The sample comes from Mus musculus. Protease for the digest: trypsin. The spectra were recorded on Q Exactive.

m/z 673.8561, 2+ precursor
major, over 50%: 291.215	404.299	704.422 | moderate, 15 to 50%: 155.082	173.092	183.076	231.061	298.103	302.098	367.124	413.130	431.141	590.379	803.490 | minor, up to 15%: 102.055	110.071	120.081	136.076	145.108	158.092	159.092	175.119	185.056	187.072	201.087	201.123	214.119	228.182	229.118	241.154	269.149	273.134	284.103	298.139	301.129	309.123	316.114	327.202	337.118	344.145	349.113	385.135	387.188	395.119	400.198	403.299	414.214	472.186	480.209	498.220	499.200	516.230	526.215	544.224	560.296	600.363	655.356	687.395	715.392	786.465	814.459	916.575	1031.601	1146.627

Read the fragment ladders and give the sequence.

Given a precursor m/z of 673.8561 and a charge of 2+, the neutral mass equals 1345.698 Da.

y ions, from the C-terminus, starting at water plus a proton (19.018):
y1 291.215: +272.197 = K(+144.10)
y2 404.299: +113.084 = L/I
y3 590.379: +186.080 = W
y4 704.422: +114.043 = N
y5 803.490: +99.068 = V
y6 916.575: +113.085 = L/I
y7 1031.601: +115.026 = D
y8 1146.627: +115.026 = D
From the end of the y ladder to the whole peptide (MH+): 200.08 = possibly A + E (order not shown)

b series, N-terminal residue first, counted from a proton (1.007):
b2 201.087: +200.080 = possibly A + E (order not shown)
b3 316.114: +115.027 = D
b4 431.141: +115.027 = D
b5 544.224: +113.083 = L/I

What the steps support is <gap 200.080>DDLVNWLK(+144.10); they leave the rest open. Leu and Ile weigh the same, so both are written L.

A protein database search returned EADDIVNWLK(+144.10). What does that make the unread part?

200.080 Da is EA, whose residues add up to 200.080.
Peptide mass: 1345.700 Da (calculated).

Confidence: 0.99
Assignments: 291.215 is y1, 404.299 is y2, 590.379 is y3, 704.422 is y4, 803.490 is y5, 916.575 is y6, 1031.601 is y7, 1146.627 is y8, 201.087 is b2, 316.114 is b3, 431.141 is b4, 544.224 is b5, 687.395 is y4-NH3, 786.465 is y5-NH3, 183.076 is b2-H2O, 298.103 is b3-H2O, 413.130 is b4-H2O, 526.215 is b5-H2O, 102.055 is a1, 173.092 is a2, 516.230 is a5, 187.072 is int(AD), 201.123 is int(DI-CO), 214.119 is int(VN), 229.118 is int(DI), 231.061 is int(DD), 273.134 is int(NW-CO), 301.129 is int(NW), 302.098 is int(ADD), 327.202 is int(IVN), 344.145 is int(DDI), 400.198 is int(VNW), 414.214 is int(NWL), 159.092 is immonium W, 145.108 is intact tag